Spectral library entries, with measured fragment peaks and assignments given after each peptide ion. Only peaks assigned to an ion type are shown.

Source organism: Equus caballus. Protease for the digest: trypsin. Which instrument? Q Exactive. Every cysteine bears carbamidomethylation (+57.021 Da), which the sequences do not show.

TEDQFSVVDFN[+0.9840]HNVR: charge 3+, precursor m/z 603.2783
525.29 ... 1000 (y4),
203.10 ... 704 (a2),
244.09 ... 500 (int(DQ)),
231.10 ... 447 (b2),
175.12 ... 375 (y1),
787.39 ... 326 (y6),
640.32 ... 291 (y5),
159.11 ... 257 (int(SV-CO)),
902.41 ... 254 (y7),
1001.48 ... 170 (y8),
388.23 ... 150 (y3),
235.11 ... 140 (int(FS)),
187.11 ... 125 (int(SV)),
274.19 ... 103 (y2),
1187.57 ... 81 (y10),
213.09 ... 77 (b2-H2O),
346.12 ... 65 (b3),
207.11 ... 57 (int(FS-CO)),
391.16 ... 56 (int(DQF)),
217.10 ... 53 (int(FS-H2O)),
508.26 ... 52 (y4-NH3),
884.40 ... 51 (y7-H2O),
158.09 ... 51 (y1-NH3),
252.11 ... 32 (int(HN))
Match probability: 99%

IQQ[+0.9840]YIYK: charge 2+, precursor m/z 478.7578
136.08 ... 1000 (imm(Y)),
310.18 ... 726 (y2),
147.11 ... 484 (y1),
130.09 ... 375 (y1-NH3),
421.17 ... 285 (int(QQ[+0.9840]Y)),
242.15 ... 210 (b2),
423.26 ... 152 (y3),
826.40 ... 113 (y6-NH3),
225.12 ... 108 (b2-NH3),
292.17 ... 101 (y2-H2O),
586.32 ... 95 (y4),
715.37 ... 89 (y5),
516.25 ... 88 (b4-H2O),
843.43 ... 87 (y6),
406.20 ... 75 (int(Q[+0.9840]YI)),
534.25 ... 60 (b4),
371.19 ... 58 (b3),
214.15 ... 21 (a2)
Match probability: 99%